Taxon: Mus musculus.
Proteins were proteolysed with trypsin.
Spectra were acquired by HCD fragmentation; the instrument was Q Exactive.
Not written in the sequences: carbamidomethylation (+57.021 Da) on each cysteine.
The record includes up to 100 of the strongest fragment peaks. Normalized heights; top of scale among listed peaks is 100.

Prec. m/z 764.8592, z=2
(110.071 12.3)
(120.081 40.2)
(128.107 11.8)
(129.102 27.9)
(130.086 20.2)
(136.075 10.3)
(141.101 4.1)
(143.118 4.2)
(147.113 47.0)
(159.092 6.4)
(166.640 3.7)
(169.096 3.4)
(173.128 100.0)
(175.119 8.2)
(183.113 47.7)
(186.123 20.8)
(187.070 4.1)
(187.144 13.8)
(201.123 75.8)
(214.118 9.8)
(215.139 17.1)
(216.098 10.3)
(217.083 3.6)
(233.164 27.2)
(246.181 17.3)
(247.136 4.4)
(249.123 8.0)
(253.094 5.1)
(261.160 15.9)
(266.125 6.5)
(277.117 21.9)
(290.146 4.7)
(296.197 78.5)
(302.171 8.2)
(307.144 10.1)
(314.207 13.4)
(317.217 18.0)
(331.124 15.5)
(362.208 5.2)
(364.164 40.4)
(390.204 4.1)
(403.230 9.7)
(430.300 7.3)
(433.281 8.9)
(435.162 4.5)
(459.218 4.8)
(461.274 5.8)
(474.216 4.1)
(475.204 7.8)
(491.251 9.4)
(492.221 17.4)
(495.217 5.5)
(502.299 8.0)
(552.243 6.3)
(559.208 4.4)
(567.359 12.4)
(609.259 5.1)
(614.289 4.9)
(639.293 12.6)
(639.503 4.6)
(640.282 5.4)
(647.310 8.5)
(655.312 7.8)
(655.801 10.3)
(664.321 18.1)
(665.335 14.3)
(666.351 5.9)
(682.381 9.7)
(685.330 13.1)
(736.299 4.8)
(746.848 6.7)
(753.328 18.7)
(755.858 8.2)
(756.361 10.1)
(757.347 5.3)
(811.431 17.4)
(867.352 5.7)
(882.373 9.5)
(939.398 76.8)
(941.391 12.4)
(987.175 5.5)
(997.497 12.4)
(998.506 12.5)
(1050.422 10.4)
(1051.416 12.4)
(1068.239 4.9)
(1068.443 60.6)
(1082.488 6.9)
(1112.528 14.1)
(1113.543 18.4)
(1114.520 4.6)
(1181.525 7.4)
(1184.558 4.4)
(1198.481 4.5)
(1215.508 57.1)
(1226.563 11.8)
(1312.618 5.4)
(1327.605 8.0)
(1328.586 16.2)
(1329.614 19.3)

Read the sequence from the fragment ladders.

Precursor (2+) at m/z 764.8592: neutral mass 1527.704 Da.

y ions, from the C-terminus, starting at water plus a proton (19.018):
y1 147.113: +128.095 = K
y2 307.144: +160.031 = C(+57.02)
y3 364.164: +57.020 = G
y4 492.221: +128.057 = Q
y5 639.293: +147.072 = F
y6 753.328: +114.035 = N
y7 882.373: +129.045 = E
y8 939.398: +57.025 = G
y9 1068.443: +129.045 = E
y10 1215.508: +147.065 = F
y11 1328.586: +113.078 = L/I
Last y ion to MH+: 200.13 = a gap that could be L/I + S, or T + V

b series, read from the N-terminus, starting from a proton (1.007):
b2 201.123: +200.116 = a gap that could be L/I + S, or T + V
b3 314.207: +113.084 = L/I
b4 461.274: +147.067 = F

That gives [200.116]LFEGENFQGCK; these steps do not settle the rest. L = Leu or Ile.

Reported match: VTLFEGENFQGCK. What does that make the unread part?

Gap 200.116 -> VT (200.116)
The peptide's calculated mass is 1527.703 Da.

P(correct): 99%
Matched peaks: 147.113 = y1 | 307.144 = y2 | 364.164 = y3 | 492.221 = y4 | 639.293 = y5 | 753.328 = y6 | 882.373 = y7 | 939.398 = y8 | 1068.443 = y9 | 1215.508 = y10 | 1328.586 = y11 | 201.123 = b2 | 314.207 = b3 | 461.274 = b4 | 129.102 = y1-H2O | 130.086 = y1-NH3 | 474.216 = y4-H2O | 475.204 = y4-NH3 | 736.299 = y6-NH3 | 1050.422 = y9-H2O | 1051.416 = y9-NH3 | 1198.481 = y10-NH3 | 655.801 = y11-H2O++ | 183.113 = b2-H2O | 296.197 = b3-H2O | 173.128 = a2 | 433.281 = a4 | 755.858 = p-H2O++ | 187.070 = int EG | 187.144 = int TL-CO | 215.139 = int TL | 233.164 = int LF-CO | 249.123 = int FE-CO | 261.160 = int LF | 277.117 = int FE | 362.208 = int TLF | 390.204 = int LFE | 491.251 = int TLFE | 120.081 = imm(F) | 756.361 = p-H2O++ iso1